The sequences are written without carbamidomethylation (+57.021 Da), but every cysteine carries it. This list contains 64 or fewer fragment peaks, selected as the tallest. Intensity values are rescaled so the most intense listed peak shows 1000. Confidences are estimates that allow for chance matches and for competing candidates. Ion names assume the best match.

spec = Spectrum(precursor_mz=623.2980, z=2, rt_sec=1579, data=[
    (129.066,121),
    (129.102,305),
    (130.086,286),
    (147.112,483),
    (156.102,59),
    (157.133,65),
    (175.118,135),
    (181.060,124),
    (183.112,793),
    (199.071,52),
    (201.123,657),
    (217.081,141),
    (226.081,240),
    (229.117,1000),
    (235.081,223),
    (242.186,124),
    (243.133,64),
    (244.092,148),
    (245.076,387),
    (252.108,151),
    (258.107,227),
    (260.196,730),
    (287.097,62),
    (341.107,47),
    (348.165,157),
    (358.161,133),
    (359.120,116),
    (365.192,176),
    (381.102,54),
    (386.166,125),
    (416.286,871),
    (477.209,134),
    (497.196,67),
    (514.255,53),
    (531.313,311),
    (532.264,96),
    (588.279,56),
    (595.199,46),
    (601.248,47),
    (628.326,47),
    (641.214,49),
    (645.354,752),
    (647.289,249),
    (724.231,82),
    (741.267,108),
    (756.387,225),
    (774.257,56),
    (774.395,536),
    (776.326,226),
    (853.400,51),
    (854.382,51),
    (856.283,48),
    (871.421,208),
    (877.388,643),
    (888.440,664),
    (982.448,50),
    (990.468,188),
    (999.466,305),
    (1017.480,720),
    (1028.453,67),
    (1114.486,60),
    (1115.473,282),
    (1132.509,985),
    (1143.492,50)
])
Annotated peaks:
m/z 147.112: y_1 +K
m/z 260.196: y_2 +L
m/z 416.286: y_4 +GV
m/z 531.313: y_5 +N[Deamidated]
m/z 645.354: y_6 +N
m/z 774.395: y_7 +E
m/z 888.440: y_8 +N
m/z 1017.480: y_9 +E
m/z 1132.509: y_10 +D
m/z 229.117: b_2 +ID
m/z 358.161: b_3 +E
m/z 601.248: b_5 +NE
m/z 129.102: y_1-H2O
m/z 130.086: y_1-NH3
m/z 242.186: y_2-H2O
m/z 628.326: y_6-NH3
m/z 756.387: y_7-H2O
m/z 871.421: y_8-NH3
m/z 999.466: y_9-H2O
m/z 1115.473: y_10-NH3
m/z 201.123: a_2
m/z 217.081: internal DE-CO
m/z 226.081: internal EN-H2O
m/z 244.092: internal EN
m/z 245.076: internal DE
m/z 287.097: internal NN[Deamidated]G
m/z 341.107: internal DEN-H2O
m/z 359.120: internal DEN
m/z 386.166: internal NN[Deamidated]GV
Top hit: IDENENN[Deamidated]GVLK
Confidence in the match: 99%
Also possible: none
Explained intensity: 69%; Bond coverage: 9 of 10; From protein: DDB1- and CUL4-associated factor 8 (DCAF8, Q5TAQ9); Location: 364-374; Protein's organism: Homo sapiens; Measured neutral mass: 1244.581 Da; Residues the ladder does not order: G8-V9

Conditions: The specimen is from Homo sapiens. The protease used was trypsin. Precursors were fragmented using HCD.